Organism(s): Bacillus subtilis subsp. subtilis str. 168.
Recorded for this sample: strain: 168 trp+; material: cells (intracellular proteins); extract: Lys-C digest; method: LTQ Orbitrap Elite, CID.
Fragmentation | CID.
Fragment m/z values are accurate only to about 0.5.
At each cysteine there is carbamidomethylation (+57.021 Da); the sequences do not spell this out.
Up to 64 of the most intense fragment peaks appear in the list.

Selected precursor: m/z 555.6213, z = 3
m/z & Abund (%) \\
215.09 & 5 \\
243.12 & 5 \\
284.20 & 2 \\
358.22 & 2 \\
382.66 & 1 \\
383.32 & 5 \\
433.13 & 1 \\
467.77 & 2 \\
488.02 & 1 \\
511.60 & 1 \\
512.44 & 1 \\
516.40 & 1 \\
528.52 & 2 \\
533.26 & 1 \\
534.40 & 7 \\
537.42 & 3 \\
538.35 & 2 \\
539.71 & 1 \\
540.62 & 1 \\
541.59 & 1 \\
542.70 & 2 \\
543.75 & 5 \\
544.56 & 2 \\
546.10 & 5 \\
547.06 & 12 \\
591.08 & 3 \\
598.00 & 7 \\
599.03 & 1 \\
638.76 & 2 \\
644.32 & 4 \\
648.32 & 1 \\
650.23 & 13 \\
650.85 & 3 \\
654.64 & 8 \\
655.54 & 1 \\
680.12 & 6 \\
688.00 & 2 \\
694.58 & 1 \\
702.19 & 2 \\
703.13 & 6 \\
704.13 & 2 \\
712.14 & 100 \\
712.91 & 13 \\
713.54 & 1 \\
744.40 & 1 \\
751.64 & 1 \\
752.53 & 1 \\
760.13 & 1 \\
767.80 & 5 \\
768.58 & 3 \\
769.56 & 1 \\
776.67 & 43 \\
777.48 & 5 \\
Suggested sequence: IEDLTYLHRM[Oxidation]VMK
Est. probability: 0.70
Alternatives: IEDLTYLHRMVM[Oxidation]K (0.25)
Protein match: UPF0435 protein YfkK (yfkK, O35019) | Protein positions: 38-50 | Precursor neutral mass: 1663.842 Da
Fragment annotation for the leading candidate: 547.06 = y8^2; 598.00 = y9^2; 654.64 = y10^2; 712.14 = y11^2; 776.67 = y12^2; 243.12 = b2; 358.22 = b3; 215.09 = a2